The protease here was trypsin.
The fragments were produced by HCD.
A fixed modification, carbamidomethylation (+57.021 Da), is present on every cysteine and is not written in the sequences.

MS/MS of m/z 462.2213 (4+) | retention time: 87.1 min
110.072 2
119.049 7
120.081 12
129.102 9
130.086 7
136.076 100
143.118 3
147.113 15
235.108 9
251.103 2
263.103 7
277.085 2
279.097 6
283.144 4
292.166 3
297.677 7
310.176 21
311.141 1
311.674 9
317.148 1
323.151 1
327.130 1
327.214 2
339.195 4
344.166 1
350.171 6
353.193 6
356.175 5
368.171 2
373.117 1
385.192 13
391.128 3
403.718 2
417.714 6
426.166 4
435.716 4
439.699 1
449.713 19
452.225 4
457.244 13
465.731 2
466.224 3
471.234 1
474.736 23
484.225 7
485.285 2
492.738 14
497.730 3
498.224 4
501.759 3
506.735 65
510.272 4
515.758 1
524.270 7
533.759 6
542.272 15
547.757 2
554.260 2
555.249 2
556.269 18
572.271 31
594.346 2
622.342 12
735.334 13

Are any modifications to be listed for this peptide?
Yes, it is modified: oxidation on M7.

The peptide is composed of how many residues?
15 residues in total.

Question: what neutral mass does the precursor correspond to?
The neutral mass is 1844.856 Da, from (m/z − 1.00728) × 4.

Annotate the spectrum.
136.076 immonium Y | 506.735 b9^2 | 572.271 y4 | 310.176 y2 | 449.713 b8^2 | 556.269 b10^2 | 147.113 y1 | 385.192 b7^2 | 735.334 y5 | 457.244 y3 | 120.081 immonium F | 622.342 b6 | 129.102 y1-18 | 235.108 internal DF-28 | 311.674 b6^2 | 130.086 y1-17 | 263.103 internal DF | 279.097 internal YD | 426.166 internal YDF | 283.144 internal FY-28 | 498.224 b9-17^2 | 143.118 a2 | 497.730 b9-18^2 | 292.166 y2-18 | 391.128 internal M[Oxidation]EN | 594.346 a6 | 554.260 y4-18 | 547.757 b10-17^2 | 485.285 b5 | 110.072 immonium H | 277.085 internal M[Oxidation]E | 368.171 y5^2 | 555.249 y4-17 | 327.214 b3 | 251.103 internal YD-28 | 311.141 internal FY | 373.117 internal M[Oxidation]EN-18

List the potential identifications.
{"GLRGTHM[Oxidation]ENVYDFYK": 0.99}